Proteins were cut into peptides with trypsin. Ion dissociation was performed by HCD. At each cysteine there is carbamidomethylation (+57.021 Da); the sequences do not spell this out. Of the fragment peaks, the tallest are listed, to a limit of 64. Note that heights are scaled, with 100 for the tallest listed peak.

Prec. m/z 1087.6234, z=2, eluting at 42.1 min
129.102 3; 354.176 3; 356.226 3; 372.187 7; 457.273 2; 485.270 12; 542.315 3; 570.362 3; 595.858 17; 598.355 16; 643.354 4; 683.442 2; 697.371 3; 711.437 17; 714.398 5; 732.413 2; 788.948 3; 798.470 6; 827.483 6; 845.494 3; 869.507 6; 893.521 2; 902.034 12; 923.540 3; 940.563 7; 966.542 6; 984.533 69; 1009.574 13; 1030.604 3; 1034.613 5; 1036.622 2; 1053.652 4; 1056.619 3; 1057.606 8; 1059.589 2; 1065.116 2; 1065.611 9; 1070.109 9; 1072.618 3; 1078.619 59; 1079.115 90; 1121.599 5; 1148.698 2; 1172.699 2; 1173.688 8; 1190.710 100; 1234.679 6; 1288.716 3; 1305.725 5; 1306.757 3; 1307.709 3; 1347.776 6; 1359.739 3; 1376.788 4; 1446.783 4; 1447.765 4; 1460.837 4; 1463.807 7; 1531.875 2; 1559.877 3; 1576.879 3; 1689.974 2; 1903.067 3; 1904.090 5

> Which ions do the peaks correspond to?
354.176 is b4-H2O, 372.187 is b4, 457.273 is a5, 485.270 is b5, 542.315 is y5, 570.362 is a6, 595.858 is y11^2+, 598.355 is b6, 643.354 is y6, 683.442 is a7, 697.371 is y7-NH3, 711.437 is b7, 714.398 is y7, 732.413 is y14^2+, 788.948 is y15^2+, 798.470 is b8, 827.483 is y8, 869.507 is b9, 893.521 is y17-NH3^2+, 902.034 is y17^2+, 923.540 is y9-NH3, 940.563 is y9, 966.542 is y18^2+, 984.533 is b10, 1030.604 is y19^2+, 1036.622 is y10-NH3, 1053.652 is y10, 1078.619 is precursor-H2O^2+, 1079.115 is precursor-NH3^2+, 1121.599 is b11, 1172.699 is y11-H2O, 1173.688 is y11-NH3, 1190.710 is y11, 1234.679 is b12, 1288.716 is y12-NH3, 1305.725 is y12, 1347.776 is b13, 1359.739 is y13-NH3, 1376.788 is y13, 1446.783 is y14-NH3, 1460.837 is b14, 1463.807 is y14, 1531.875 is b15, 1559.877 is y15-NH3, 1576.879 is y15, 1689.974 is b17, 1903.067 is b19

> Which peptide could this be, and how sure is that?
GGKEILLSADHIIIATGGRPR (0.99)

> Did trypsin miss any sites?
1 skipped, after K3.

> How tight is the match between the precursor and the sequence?
The calculated value is m/z 1087.6238, and the resulting error is -0.4 ppm.

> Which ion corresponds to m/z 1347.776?
What appears at m/z 1347.776 is b13, namely the first 13 residues (GGKEILLSADHII), charge 1+.

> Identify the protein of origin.
Thioredoxin reductase 2, mitochondrial (TXNRD2, Q9NNW7), residues 173 to 193.